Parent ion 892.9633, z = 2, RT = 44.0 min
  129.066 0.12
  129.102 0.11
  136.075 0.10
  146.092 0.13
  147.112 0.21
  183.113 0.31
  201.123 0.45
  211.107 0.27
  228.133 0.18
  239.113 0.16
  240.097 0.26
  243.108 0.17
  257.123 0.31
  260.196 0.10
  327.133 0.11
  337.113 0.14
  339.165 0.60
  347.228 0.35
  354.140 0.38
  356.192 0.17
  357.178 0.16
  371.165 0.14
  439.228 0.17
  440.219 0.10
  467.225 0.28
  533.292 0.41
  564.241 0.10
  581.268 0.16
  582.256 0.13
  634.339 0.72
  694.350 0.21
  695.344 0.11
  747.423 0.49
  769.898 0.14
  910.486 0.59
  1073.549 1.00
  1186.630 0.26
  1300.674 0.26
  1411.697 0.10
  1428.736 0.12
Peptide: EVQQNIYYITGESLK
Certainty: 99%
Mass error: +7.2 ppm | Share of listed intensity explained: 82% | Cleavages seen: 11 of 14 | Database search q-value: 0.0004 | Termini: one end was not made by the enzyme
Fragment ions:
  129.102 y1-H2O
  136.075 imm Y
  147.112 y1
  201.123 a2
  211.107 b2-H2O
  228.133 int. VQ
  243.108 int. QN
  257.123 int. QQ
  260.196 y2
  327.133 int. YY
  339.165 b3-H2O
  347.228 y3
  356.192 int. VQQ
  357.178 b3
  371.165 int. QQN
  440.219 int. IYY
  467.225 b4-H2O
  533.292 y5
  581.268 b5-H2O
  582.256 b5-NH3
  634.339 y6
  694.350 b6-H2O
  747.423 y7
  769.898 y13-H2O++
  910.486 y8
  1073.549 y9
  1186.630 y10
  1300.674 y11
  1411.697 y12-NH3
  1428.736 y12

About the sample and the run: Protein digestion was performed with trypsin. Precursors were fragmented using HCD; instrument: Q Exactive.